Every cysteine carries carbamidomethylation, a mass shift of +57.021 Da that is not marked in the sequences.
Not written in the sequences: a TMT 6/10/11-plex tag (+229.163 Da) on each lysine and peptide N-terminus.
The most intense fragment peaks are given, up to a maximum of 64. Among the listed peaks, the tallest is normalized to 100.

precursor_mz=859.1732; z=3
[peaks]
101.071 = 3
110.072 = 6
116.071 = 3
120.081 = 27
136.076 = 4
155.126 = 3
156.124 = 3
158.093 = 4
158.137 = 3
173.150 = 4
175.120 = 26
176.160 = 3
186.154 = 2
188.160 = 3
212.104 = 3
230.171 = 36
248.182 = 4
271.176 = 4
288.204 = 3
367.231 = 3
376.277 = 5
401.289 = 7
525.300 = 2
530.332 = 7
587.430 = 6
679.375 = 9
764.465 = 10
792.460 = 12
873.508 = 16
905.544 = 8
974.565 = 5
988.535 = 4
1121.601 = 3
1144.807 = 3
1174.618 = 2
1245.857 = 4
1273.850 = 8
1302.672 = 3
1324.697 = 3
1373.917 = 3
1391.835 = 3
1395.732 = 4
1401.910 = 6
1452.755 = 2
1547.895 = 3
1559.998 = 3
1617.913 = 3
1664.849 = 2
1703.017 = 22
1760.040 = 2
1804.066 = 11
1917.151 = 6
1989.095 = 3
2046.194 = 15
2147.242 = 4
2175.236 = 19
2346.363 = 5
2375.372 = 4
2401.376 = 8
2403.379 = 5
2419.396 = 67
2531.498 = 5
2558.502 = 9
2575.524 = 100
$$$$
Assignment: KVTKEQWDTIEELIR
ID confidence: 0.99
Runners-up: nothing close
Monoisotopic mass: 2574.4990 Da; Error: -0.5 ppm; Intensity explained: 56%; Bonds covered: 12 of 14; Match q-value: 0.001; Protein: 2,4-dienoyl-CoA reductase [(3E)-enoyl-CoA-producing], mitochondrial (DECR1, Q16698); Location: 316-330; Species: Homo sapiens; Measured neutral mass: 2574.498 Da; Order taken from the database: V2-K4
Annotation:
101.071	Imm-Q
158.093	y1-NH3
175.120	y1
230.171	tag ion
271.176	y2-NH3
288.204	y2
401.289	y3
530.332	y4
587.430	b1
873.508	y7
988.535	y8
1144.807	b4
1174.618	y9
1245.857	a5
1273.850	b5
1302.672	y10
1373.917	a6
1401.910	b6
1703.017	b8
1804.066	b9
1917.151	b10
1989.095	y14
2046.194	b11
2147.242	a12
2175.236	b12
2575.524	p

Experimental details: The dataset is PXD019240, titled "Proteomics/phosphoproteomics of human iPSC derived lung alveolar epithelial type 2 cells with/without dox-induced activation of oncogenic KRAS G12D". The analysed material came from Homo sapiens. The proteins were cleaved with trypsin. Instrument | Q Exactive HF-X. Fragment m/z values are singly charged equivalents where a charge could be assigned, and as recorded otherwise.